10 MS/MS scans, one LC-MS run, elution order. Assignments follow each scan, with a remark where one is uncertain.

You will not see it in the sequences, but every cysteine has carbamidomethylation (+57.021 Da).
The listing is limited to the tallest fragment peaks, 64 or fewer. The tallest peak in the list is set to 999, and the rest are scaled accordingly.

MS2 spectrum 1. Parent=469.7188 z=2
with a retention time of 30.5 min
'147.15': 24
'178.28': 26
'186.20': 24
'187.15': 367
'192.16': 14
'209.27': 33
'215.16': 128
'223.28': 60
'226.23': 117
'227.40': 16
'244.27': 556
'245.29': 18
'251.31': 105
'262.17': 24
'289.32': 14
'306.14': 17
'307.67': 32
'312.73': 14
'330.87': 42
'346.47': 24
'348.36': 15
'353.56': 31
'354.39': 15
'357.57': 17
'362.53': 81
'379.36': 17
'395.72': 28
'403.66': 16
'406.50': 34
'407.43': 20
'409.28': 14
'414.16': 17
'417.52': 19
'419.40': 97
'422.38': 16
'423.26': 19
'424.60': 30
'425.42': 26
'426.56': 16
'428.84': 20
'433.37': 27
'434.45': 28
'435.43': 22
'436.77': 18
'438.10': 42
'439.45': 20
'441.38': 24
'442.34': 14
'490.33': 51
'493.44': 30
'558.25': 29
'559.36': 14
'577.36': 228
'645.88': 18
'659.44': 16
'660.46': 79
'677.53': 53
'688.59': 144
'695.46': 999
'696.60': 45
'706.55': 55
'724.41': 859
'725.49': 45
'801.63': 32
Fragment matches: 147.15 (y1), 187.15 (a2), 215.16 (b2), 244.27 (y2-H2O), 262.17 (y2), 419.40 (y7++), 490.33 (y4), 577.36 (y5), 677.53 (b6), 724.41 (y6), 725.49 (y6 isotope)
Assignment: TIM[+15.9949]SPMDK - 0.98

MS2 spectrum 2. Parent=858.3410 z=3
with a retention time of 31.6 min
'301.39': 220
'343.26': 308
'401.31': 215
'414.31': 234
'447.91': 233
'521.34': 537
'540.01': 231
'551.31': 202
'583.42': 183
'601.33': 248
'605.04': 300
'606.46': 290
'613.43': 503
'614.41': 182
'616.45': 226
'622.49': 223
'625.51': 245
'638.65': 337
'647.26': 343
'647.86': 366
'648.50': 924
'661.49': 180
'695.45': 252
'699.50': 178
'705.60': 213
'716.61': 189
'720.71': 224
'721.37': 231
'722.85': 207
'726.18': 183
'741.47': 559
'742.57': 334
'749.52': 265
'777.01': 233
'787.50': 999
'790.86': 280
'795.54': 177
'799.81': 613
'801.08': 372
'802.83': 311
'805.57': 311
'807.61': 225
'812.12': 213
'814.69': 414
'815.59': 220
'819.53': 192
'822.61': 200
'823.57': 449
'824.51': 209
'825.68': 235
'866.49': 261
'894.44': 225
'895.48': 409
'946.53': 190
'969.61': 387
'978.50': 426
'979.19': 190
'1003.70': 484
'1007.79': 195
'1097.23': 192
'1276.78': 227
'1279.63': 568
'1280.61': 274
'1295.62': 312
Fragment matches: 447.91 (y9++), 605.04 (y6), 647.86 (y13++), 705.60 (y14++), 799.81 (y16++), 894.44 (y9), 1279.63 (b13), 1280.61 (b13 isotope)
Assignment: QGSGDSSPM[+15.9949]LTSDPTSDSSDN[+0.9840]GSNGR - 0.40 or QGSGDSSPM[+15.9949]LTSDPTSDSSDNGSN[+0.9840]GR - 0.30 or QGSGDSSP[+15.9949]MLTSDPTSDSSDNGSN[+0.9840]GR - 0.05
The fragments leave the site open.

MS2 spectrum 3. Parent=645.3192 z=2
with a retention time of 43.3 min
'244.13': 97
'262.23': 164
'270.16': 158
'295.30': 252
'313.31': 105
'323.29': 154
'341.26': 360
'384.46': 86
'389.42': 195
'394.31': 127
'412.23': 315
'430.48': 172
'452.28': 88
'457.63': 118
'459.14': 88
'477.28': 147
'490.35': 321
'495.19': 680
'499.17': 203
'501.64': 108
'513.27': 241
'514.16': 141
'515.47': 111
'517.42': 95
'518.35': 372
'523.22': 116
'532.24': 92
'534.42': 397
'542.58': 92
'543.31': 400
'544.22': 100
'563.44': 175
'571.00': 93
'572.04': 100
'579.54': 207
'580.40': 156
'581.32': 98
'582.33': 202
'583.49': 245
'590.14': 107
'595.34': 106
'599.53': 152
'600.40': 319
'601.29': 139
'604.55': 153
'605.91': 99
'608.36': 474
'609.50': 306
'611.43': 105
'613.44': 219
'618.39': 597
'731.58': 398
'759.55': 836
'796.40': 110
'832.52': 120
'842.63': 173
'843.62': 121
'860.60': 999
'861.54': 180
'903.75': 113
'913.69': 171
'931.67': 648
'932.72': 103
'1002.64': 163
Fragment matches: 262.23 (y2), 270.16 (b3-H2O), 341.26 (b4-H2O), 412.23 (b5-H2O), 490.35 (y4), 600.40 (y5-H2O), 601.29 (y5-H2O isotope), 618.39 (y5), 731.58 (y6), 860.60 (y7), 861.54 (y7 isotope), 931.67 (y8), 932.72 (y8 isotope), 1002.64 (y9)
Assignment: EGTAAT[+27.9949]LQEVSR - 0.55 or EGTAATLQEVS[+27.9949]R - 0.05
The fragments leave the site open.

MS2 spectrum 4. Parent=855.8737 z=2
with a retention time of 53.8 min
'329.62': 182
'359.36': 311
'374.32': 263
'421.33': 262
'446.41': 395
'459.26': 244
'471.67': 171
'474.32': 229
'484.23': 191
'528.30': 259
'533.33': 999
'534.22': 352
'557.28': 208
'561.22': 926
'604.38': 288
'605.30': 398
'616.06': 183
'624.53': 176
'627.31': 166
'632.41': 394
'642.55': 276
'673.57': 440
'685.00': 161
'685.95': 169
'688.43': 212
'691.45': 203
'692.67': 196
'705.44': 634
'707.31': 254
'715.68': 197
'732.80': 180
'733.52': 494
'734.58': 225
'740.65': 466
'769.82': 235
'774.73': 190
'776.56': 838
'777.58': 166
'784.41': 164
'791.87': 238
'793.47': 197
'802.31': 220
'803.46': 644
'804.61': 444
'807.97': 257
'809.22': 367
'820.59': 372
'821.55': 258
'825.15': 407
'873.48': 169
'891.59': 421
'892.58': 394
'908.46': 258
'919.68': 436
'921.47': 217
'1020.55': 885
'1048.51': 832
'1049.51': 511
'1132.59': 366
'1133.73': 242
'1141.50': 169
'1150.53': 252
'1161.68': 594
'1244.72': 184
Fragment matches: 359.36 (y3), 421.33 (a4), 446.41 (y4), 533.33 (y5), 534.22 (y5 isotope), 604.38 (y6), 688.43 (y7-NH3), 691.45 (b6), 705.44 (y7), 776.56 (y8), 777.58 (y8 isotope), 820.59 (b7), 891.59 (y9), 1020.55 (y10), 1133.73 (y11), 1244.72 (y12-H2O)
Assignment: FDAS[+27.9949]ELEDATASSPSR - 0.45 or FDASELEDATASS[+27.9949]PSR - 0.15 or FDASELEDATAS[+27.9949]SPSR - 0.10
The fragments leave the site open.

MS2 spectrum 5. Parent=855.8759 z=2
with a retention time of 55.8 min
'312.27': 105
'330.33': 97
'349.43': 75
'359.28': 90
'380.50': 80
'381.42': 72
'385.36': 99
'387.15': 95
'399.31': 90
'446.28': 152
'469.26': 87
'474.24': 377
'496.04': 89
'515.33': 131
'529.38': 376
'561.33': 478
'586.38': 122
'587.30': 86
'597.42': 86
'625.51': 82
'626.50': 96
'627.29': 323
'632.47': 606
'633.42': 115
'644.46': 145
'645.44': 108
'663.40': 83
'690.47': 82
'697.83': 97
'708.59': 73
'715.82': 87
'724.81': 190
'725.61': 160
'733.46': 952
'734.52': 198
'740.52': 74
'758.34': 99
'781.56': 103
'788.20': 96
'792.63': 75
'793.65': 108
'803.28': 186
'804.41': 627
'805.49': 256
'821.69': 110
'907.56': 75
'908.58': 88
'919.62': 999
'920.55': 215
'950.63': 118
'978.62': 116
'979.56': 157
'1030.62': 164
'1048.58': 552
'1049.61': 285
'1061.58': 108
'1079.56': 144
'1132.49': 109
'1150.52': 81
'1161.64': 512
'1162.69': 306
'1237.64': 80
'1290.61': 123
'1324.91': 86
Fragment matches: 387.15 (y3), 474.24 (y4), 561.33 (y5), 632.47 (y6), 633.42 (y6 isotope), 663.40 (b6), 733.46 (y7), 734.52 (y7 isotope), 792.63 (b7), 804.41 (y8), 805.49 (y8 isotope), 907.56 (b8), 919.62 (y9), 920.55 (y9 isotope), 978.62 (b9), 1030.62 (y10-H2O), 1048.58 (y10), 1049.61 (y10 isotope), 1061.58 (b10-H2O), 1079.56 (b10), 1132.49 (b11-H2O), 1150.52 (b11), 1161.64 (y11), 1162.69 (y11 isotope), 1237.64 (b12), 1290.61 (y12)
Assignment: FDASELEDATASSPS[+27.9949]R - 0.55 or FDASELEDATASS[+27.9949]PSR - 0.25 or FDASELEDATAS[+27.9949]SPSR - 0.10
The fragments leave the site open.

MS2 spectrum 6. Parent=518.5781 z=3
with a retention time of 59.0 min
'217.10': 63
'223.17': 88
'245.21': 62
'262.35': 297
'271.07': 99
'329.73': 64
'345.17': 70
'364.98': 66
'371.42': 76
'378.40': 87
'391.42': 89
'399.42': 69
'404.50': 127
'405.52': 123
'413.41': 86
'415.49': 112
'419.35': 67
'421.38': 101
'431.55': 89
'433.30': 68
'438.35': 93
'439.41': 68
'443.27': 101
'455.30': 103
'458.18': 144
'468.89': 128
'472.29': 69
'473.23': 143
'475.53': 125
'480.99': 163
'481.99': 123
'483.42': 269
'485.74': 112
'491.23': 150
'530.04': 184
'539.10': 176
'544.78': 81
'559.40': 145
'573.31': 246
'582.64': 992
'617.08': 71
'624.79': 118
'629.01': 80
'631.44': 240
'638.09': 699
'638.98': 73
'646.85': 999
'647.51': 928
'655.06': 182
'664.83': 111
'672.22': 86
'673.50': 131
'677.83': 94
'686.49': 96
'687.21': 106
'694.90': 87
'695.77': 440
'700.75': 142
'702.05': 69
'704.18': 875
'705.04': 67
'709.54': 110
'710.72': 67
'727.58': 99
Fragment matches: 539.10 (y10++), 582.64 (y11++), 646.85 (y12++), 655.06 (b12++), 704.18 (y13++ or b13++)
Assignment: FNESS[+27.9949]YASHVSAVK - 0.55 or FNES[+27.9949]SYASHVSAVK - 0.20 or FNESSYAS[+27.9949]HVSAVK - 0.10
The fragments leave the site open.

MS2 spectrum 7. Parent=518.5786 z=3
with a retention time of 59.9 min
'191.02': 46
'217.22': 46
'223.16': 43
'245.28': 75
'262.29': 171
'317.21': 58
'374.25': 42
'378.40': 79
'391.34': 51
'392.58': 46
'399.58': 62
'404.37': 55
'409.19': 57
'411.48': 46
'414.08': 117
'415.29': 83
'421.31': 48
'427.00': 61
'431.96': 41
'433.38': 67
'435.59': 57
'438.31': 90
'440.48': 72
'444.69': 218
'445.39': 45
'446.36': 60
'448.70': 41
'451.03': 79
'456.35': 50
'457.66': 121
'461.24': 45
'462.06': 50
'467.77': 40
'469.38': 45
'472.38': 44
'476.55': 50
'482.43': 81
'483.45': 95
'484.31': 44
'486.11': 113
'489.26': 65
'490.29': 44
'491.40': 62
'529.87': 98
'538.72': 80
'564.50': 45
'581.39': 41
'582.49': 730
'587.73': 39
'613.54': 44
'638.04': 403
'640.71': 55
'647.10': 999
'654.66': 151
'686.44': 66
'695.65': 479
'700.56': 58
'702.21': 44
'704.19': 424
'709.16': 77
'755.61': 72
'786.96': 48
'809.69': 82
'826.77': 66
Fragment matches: 262.29 (b2), 317.21 (y3), 404.37 (y4), 414.08 (y8++), 457.66 (b8++), 529.87 (y10-H2O++), 582.49 (y11++), 638.04 (y12-H2O++), 647.10 (y12++), 654.66 (b12++), 704.19 (y13++ or b13++)
Assignment: FNESSYAS[+27.9949]HVSAVK - 0.45 or FNESS[+27.9949]YASHVSAVK - 0.30 or FNES[+27.9949]SYASHVSAVK - 0.05 or FNESSYASHVS[+27.9949]AVK - 0.05
The fragments leave the site open.

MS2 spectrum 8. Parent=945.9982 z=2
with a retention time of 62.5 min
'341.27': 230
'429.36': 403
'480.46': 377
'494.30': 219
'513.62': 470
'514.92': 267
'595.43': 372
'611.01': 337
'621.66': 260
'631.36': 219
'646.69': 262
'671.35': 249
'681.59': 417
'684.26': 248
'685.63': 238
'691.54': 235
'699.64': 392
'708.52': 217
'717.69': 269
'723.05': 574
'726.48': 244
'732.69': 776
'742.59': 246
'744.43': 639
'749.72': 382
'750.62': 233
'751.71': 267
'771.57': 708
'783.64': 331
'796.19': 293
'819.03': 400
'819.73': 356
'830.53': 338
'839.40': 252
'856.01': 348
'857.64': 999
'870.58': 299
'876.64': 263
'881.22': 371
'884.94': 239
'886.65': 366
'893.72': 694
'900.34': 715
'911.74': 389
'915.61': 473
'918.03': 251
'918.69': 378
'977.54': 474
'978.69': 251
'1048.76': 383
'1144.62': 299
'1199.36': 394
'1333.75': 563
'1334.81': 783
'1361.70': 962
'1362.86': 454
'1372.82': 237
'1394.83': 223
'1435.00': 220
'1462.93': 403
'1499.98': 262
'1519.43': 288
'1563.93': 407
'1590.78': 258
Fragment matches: 429.36 (b4), 646.69 (y6), 681.59 (y13++), 839.40 (y16++), 876.64 (y8), 977.54 (y9), 978.69 (y9 isotope), 1048.76 (y10), 1361.70 (y13), 1362.86 (y13 isotope), 1462.93 (y14), 1563.93 (y15)
Assignment: TLLTTPTS[+27.9949]ATTESGIEIK - 0.15 or TLLTTPT[+27.9949]SATTESGIEIK - 0.10 or TLLT[+27.9949]TPTSATTESGIEIK - 0.05
The fragments leave the site open.

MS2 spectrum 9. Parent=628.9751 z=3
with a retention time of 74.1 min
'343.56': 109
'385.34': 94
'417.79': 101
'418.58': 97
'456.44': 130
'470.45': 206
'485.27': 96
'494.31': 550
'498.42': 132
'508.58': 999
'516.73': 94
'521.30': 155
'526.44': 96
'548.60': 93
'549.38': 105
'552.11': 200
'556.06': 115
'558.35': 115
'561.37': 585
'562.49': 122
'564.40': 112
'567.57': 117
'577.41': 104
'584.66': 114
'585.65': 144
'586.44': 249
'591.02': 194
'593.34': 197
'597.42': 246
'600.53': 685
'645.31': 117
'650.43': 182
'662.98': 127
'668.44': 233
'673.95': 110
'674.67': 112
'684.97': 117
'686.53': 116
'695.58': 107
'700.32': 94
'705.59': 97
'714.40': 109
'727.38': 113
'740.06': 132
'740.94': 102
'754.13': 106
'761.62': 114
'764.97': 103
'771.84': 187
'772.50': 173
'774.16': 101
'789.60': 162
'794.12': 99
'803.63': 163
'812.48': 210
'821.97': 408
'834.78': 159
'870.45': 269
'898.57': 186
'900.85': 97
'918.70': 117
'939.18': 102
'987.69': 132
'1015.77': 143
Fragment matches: 498.42 (b5), 508.58 (y9++), 552.11 (y10++), 561.37 (y5), 562.49 (y5 isotope), 600.53 (y11++), 662.98 (b13++), 668.44 (b7-H2O), 674.67 (y6), 686.53 (b7), 803.63 (y7 or y15++), 918.70 (y8), 1015.77 (y9)
Assignment: AHAM[+15.9949]ASTPSPS[+27.9949]EIFAVPK - 0.45 or AHAM[+15.9949]ASTPS[+27.9949]PSEIFAVPK - 0.30 or AHAM[+15.9949]AST[+27.9949]PSPSEIFAVPK - 0.05 or [+27.9949]-AHAM[+15.9949]ASTPSPSEIFAVPK - 0.05
The fragments leave the site open.

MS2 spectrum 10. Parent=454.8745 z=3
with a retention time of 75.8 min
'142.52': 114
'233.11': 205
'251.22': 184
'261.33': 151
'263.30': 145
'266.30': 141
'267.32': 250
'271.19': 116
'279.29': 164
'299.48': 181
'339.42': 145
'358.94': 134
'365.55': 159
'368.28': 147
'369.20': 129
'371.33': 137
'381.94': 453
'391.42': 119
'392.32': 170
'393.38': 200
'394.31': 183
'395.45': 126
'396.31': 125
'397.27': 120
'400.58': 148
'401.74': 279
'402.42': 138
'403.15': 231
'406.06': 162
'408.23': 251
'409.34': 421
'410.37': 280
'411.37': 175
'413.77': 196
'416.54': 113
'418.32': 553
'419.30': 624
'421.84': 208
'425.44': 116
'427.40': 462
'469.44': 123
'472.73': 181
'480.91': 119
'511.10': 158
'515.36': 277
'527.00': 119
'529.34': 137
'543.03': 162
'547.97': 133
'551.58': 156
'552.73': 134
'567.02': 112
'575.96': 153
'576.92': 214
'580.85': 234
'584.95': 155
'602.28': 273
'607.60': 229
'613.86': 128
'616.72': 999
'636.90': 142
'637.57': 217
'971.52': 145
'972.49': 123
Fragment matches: nothing assigned
Assignment: none found

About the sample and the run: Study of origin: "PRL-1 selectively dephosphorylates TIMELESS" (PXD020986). Organism: Drosophila melanogaster. Proteolysis was carried out with trypsin. Fragmentation: CID; instrument: LTQ Orbitrap Elite. Fragment tolerance: 0.5 m/z.